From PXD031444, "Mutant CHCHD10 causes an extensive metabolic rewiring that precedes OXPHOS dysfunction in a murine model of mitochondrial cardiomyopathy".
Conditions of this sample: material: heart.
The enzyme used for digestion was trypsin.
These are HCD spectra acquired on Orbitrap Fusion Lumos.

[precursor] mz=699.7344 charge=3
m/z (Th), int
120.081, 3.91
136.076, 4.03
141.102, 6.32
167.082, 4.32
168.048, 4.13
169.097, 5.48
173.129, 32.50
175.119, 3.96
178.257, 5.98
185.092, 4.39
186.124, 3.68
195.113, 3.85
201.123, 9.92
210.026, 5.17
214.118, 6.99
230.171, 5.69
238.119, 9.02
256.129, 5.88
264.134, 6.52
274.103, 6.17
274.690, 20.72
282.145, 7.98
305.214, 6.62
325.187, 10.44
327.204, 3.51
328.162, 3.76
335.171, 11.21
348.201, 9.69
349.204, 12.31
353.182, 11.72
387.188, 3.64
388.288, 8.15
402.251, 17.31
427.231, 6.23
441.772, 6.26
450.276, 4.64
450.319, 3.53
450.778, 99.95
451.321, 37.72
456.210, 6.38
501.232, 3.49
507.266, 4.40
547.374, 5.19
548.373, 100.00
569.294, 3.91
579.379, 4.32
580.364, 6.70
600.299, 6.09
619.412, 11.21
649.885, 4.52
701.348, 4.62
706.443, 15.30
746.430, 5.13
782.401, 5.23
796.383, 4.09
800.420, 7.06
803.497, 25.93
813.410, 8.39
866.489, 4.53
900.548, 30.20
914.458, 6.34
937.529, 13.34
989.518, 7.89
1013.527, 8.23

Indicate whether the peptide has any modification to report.
Yes. The peptide carries the following: a TMTpro tag on K18.

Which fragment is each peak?
451.321  y1
548.373  y2
274.690  y2++
619.412  y3
706.443  y4
803.497  y5
402.251  y5++
900.548  y6
450.778  y6++
201.123  b2
701.348  b7
800.420  b8
914.458  b9
1013.527  b10
441.772  y6-H2O++
456.210  b5-H2O
569.294  b6-H2O
782.401  b8-H2O
173.129  a2
141.102  internal AP-CO
167.082  internal PS-H2O
169.097  internal AP
185.092  internal PS
186.124  internal NV-CO
195.113  internal PP
214.118  internal NV
238.119  internal PSA-H2O
256.129  internal PSA
264.134  internal PPS-H2O
274.103  internal SGE
282.145  internal PPS
327.204  internal INV
328.162  internal NVN
353.182  internal APPS
387.188  internal ISGE
427.231  internal NVNV
305.214  cleaved tag

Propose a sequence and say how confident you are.
SISGEINVNVIAPPSAPK[+304.2071] (0.99)

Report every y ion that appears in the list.
y1, y2, y3, y4, y5 and y6.